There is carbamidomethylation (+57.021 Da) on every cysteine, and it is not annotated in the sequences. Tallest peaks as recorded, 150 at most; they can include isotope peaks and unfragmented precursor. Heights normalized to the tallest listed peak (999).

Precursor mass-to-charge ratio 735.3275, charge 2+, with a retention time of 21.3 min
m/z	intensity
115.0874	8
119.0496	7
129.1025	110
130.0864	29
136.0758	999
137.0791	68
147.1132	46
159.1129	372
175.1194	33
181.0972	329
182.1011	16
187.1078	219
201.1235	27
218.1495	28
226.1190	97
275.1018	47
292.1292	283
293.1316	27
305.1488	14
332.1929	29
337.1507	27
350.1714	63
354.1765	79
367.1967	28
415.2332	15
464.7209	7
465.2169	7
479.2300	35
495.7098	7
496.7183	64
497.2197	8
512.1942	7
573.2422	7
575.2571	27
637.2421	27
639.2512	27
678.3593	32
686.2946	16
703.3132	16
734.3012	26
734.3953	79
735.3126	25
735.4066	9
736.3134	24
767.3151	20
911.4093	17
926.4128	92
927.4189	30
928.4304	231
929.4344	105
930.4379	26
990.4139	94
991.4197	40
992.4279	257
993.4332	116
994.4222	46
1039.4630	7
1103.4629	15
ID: SVYQPQQCM(ox)NAK
Reliability: 99%
Mods: oxidation on M9
Elemental formula: C60H96N18O21S2
Calculated mass: 1468.6439 Da
Bond coverage: 9 of 11
Stretches of unproven order: S1-V2, P5-Q6
What each peak is: 136.0758 = immonium Y, 159.1129 = a2, 292.1292 = int(YQ), 992.4279 = y8, 928.4304 = y8-CH4SO, 187.1078 = b2, 993.4332 = y8 isotope, 129.1025 = y1-H2O, 929.4344 = y8-CH4SO isotope, 226.1190 = int(QP), 354.1765 = int(QPQ), 137.0791 = immonium Y isotope, 496.7183 = y8++, 350.1714 = b3, 147.1132 = y1, 479.2300 = y4, 332.1929 = y3, 130.0864 = y1-NH3, 218.1495 = y2, 575.2571 = y5-CH4SO, 293.1316 = int(YQ) isotope, 201.1235 = y2-NH3, 639.2512 = y5, 930.4379 = y8-CH4SO 2nd isotope, 767.3151 = y6, 415.2332 = y4-CH4SO, 1103.4629 = y9-NH3, 497.2197 = y8++ isotope, 464.7209 = y8-CH4SO++

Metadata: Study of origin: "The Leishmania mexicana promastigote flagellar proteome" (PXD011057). The sample derives from Leishmania mexicana MHOM/GT/2001/U1103. The sample: run type: fraction series; time: promastigote stage; material: deflagellated cell bodies; extract: detergent-soluble (1% octylglucoside supernatant); fraction: gel slice 3. enzyme=trypsin. Instrument used: Q Exactive.